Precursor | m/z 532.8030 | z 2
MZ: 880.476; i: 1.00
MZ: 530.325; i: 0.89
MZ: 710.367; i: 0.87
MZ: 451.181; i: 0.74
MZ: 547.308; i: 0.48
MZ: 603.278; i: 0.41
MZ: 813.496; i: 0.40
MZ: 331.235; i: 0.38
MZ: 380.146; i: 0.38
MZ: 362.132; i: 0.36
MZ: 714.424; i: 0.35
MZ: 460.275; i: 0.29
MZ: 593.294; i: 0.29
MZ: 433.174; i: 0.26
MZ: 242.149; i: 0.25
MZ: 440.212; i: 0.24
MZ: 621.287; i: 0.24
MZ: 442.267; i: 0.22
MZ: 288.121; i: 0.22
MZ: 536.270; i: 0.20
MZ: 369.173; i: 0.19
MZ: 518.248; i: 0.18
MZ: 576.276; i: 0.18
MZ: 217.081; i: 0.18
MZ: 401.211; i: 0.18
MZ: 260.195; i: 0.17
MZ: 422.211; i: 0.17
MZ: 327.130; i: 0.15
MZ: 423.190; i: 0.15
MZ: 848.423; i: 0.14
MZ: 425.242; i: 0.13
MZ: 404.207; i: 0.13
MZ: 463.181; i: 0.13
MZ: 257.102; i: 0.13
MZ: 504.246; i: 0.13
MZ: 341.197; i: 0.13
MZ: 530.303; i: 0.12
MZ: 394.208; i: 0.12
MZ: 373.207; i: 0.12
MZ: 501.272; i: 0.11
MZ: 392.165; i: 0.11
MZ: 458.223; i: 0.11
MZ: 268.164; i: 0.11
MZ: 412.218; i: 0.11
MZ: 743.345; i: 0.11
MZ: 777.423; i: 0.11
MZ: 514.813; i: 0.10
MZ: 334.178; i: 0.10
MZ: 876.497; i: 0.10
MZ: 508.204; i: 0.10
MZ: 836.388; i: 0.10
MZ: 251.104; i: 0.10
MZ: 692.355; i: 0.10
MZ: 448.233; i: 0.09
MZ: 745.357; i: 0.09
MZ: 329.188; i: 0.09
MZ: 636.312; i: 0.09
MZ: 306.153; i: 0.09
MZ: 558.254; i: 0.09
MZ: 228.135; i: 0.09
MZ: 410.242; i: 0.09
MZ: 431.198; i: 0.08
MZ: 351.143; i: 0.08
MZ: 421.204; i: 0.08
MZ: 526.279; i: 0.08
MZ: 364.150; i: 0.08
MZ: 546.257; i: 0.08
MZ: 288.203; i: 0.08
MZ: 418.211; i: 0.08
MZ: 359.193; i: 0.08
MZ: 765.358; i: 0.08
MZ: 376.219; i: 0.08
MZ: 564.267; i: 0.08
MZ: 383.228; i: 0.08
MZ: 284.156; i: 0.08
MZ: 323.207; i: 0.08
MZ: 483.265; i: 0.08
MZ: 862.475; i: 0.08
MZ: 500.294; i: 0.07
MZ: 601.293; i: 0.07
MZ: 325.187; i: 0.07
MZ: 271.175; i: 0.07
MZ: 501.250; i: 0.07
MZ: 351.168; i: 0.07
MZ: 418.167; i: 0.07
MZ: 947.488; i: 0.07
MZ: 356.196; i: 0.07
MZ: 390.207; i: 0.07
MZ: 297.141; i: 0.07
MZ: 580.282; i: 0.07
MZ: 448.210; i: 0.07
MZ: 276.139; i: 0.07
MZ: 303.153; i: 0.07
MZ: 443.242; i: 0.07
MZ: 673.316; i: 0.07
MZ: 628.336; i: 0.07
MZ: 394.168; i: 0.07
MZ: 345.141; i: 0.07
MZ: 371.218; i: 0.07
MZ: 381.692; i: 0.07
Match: AIGLYSEAIK
How sure: near certain, 99%
Calculated mass: 1063.5914 Da
Precursor error: +0.1 ppm
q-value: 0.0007
Neutral mass: 1063.591 Da
Fragment ions:
m/z 260.195: y2+ +IK
m/z 331.235: y3+ +A
m/z 460.275: y4+ +E
m/z 547.308: y5+ +S
m/z 710.367: y6+ +Y
m/z 880.476: y8+ +GL
m/z 242.149: b3+ +AIG
m/z 442.267: y4-H2O+
m/z 443.242: y4-NH3+
m/z 692.355: y6-H2O+
m/z 862.475: y8-H2O+
m/z 288.121: internal SEA
m/z 362.132: internal YSE-H2O
m/z 380.146: internal YSE
m/z 421.204: internal GLYS
m/z 451.181: internal YSEA

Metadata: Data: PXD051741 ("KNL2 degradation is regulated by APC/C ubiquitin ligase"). Source species: Arabidopsis thaliana. Conditions of this sample: extract: IgG bead affinity purification, in-gel tryptic digest. The digestion used trypsin. These spectra were measured on maXis.